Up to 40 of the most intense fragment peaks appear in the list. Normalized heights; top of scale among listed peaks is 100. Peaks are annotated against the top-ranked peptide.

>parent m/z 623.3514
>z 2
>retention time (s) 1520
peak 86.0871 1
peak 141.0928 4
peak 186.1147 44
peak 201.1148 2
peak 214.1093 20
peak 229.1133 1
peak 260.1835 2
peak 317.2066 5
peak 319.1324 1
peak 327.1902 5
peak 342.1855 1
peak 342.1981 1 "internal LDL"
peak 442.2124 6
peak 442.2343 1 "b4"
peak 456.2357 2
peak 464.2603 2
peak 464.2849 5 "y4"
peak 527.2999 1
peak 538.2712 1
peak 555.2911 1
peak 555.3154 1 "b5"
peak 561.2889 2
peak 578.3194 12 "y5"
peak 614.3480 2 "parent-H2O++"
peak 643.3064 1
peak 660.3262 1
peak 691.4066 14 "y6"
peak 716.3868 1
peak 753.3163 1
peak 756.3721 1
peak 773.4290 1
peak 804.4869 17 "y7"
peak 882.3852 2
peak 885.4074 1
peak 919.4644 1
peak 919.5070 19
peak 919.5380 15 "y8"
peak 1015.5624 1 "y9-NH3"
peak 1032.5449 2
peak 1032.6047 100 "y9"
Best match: [+57.0215]-GVLDLLNFGLK
Est. probability: 0.70
Could also be: other, 0.30

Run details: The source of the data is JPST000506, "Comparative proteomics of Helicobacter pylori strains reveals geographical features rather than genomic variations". Experimental condition: organism: Helicobacter pylori. Peptides were produced with trypsin as the protease.